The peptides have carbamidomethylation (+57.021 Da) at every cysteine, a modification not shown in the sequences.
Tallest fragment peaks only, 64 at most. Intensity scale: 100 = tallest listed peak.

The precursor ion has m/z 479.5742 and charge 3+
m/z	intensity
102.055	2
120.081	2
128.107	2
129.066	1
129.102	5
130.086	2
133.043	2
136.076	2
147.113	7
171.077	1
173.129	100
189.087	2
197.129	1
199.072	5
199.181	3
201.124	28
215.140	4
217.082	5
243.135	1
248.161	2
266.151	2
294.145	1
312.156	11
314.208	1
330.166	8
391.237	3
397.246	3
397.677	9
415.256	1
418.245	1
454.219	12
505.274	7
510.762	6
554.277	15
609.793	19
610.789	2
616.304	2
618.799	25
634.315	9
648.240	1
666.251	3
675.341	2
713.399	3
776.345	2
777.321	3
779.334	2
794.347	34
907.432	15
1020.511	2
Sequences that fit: {"SLESLICESRDK": "99%"}
Molecular formula: C58H101N17O23S | Calculated mass: 1435.6977 Da | Mass error: +2.1 ppm | Intensity explained: 89% | Bond coverage: 10 of 11 | Protein match: Unconventional myosin-VI (MYO6, Q9UM54) | Protein's organism: Homo sapiens
Peak annotations:
102.055	2	E immonium
120.081	2	unknown
128.107	2	unknown
129.066	1	unknown
129.102	5	y1-18
130.086	2	y1-17
133.043	2	C(cam) immonium
136.076	2	unknown
147.113	7	y1
171.077	1	unknown
173.129	100	a2
189.087	2	internal ES-28
197.129	1	unknown
199.072	5	internal ES-18
199.181	3	unknown
201.124	28	b2
215.140	4	internal LE-28
217.082	5	internal ES
243.135	1	internal LE
248.161	2	unknown
266.151	2	unknown
294.145	1	unknown
312.156	11	b3-18
314.208	1	internal SLI
330.166	8	b3
391.237	3	unknown
397.246	3	unknown
397.677	9	y6^2
415.256	1	unknown
418.245	1	y3
454.219	12	y7^2
505.274	7	y4
510.762	6	y8^2
554.277	15	y9^2
609.793	19	y10-18^2
610.789	2	unknown
616.304	2	y5-18
618.799	25	y10^2
634.315	9	y5
648.240	1	unknown
666.251	3	unknown
675.341	2	y11^2
713.399	3	unknown
776.345	2	unknown
777.321	3	y6-17
779.334	2	unknown
794.347	34	y6
907.432	15	y7
1020.511	2	y8

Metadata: Origin (species): Homo sapiens. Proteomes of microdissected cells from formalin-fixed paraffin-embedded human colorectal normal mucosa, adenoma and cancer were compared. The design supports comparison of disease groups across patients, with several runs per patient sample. Experimental condition: material: colorectal tissue, microdissected cells (FFPE); clinical group: adenoma. Spectra were acquired by HCD fragmentation.